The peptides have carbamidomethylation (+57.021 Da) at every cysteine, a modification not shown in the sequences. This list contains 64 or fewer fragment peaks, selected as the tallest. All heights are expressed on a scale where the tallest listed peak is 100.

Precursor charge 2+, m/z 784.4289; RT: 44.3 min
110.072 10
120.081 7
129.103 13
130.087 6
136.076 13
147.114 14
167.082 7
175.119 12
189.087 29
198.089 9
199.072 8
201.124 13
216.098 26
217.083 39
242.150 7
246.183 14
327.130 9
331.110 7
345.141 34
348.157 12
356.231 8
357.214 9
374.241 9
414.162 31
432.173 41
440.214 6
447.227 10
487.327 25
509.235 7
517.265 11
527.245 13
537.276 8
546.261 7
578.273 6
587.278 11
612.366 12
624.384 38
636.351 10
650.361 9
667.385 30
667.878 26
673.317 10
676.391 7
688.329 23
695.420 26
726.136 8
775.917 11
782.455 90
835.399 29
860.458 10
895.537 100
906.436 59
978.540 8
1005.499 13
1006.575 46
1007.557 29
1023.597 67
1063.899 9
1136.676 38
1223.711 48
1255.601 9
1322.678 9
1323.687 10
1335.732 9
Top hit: SEQSLQLSAHLQVK (0.99)
Modified residues: none; Intensity explained: 73%; Backbone bonds with an ion: 12 of 13; Organism: Homo sapiens; Stretches of unproven order: S1-E2
Ion assignments: y8 895.537; y7 782.455; y9 1023.597; y11 1223.711; y9-NH3 1006.575; b4 432.173; b2 217.083; y10 1136.676; y5 624.384; b3 345.141; b4-H2O 414.162; y12-H2O++ 667.385; a2 189.087; internal-QS 216.098; y6 695.420; y12-NH3++ 667.878; y4 487.327; y1 147.114; y2 246.183; internal-SL 201.124; y1-H2O 129.103; b5-H2O 527.245; y11++ 612.366; precursor-NH3++ 775.917; imm H 110.072; b12 13C 1323.687; b6 673.317; b3-H2O 327.130; b12 1322.678; y3 374.241; y3-NH3 357.214; internal-QS-H2O 198.089; y3-H2O 356.231; b2-H2O 199.072; y12++ 676.391; internal-LQ 242.150; y1-NH3 130.087

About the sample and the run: In terms of species, the sample is from Homo sapiens. Spectra were acquired by HCD fragmentation.